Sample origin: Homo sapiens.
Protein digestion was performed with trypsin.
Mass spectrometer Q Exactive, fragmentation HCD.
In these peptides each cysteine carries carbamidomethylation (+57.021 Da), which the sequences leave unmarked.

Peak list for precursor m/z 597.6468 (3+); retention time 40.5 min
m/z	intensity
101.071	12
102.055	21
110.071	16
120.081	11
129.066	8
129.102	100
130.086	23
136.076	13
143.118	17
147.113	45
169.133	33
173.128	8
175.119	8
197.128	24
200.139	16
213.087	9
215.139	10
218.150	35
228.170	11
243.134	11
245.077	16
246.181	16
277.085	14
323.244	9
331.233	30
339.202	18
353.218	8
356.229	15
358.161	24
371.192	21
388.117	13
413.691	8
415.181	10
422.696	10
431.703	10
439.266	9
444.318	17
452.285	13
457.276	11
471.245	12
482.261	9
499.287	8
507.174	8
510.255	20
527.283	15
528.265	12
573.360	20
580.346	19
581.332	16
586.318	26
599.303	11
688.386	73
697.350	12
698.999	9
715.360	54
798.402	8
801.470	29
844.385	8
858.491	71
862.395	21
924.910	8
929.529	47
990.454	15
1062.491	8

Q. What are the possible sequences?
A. KNLTEEM(+15.99)AGLDEIIAK
Probability correct: 99%
Runners-up: nothing close

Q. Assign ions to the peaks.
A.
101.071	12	internal-AG-CO
102.055	21	imm. E
110.071	16	?
120.081	11	?
129.066	8	internal-AG
129.102	100	y1-H2O
130.086	23	y1-NH3
136.076	13	?
143.118	17	?
147.113	45	y1
169.133	33	?
173.128	8	?
175.119	8	?
197.128	24	internal-LT-H2O
200.139	16	y2-H2O
213.087	9	?
215.139	10	internal-LT
218.150	35	y2
228.170	11	?
243.134	11	internal-EI
245.077	16	internal-DE
246.181	16	?
277.085	14	internal-EM(+15.99)
323.244	9	?
331.233	30	y3
339.202	18	b3-NH3
353.218	8	?
356.229	15	b3
358.161	24	internal-LDE
371.192	21	?
388.117	13	?
413.691	8	?
415.181	10	internal-GLDE
422.696	10	b7-H2O^2+
431.703	10	b7^2+
439.266	9	b4-H2O
444.318	17	y4
452.285	13	?
457.276	11	b4
471.245	12	internal-LDEI
482.261	9	?
499.287	8	?
507.174	8	internal-TEEM(+15.99)
510.255	20	?
527.283	15	?
528.265	12	?
573.360	20	y5
580.346	19	?
581.332	16	?
586.318	26	b5
599.303	11	?
688.386	73	y6
697.350	12	b6-H2O
698.999	9	?
715.360	54	b6
798.402	8	b7-CH4SO
801.470	29	y7
844.385	8	b7-H2O
858.491	71	y8
862.395	21	b7
924.910	8	?
929.529	47	y9
990.454	15	b9
1062.491	8	?

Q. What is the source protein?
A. Myosin-6 (MYH6, P13533), residues 978 to 993 (shared; other genes: 1).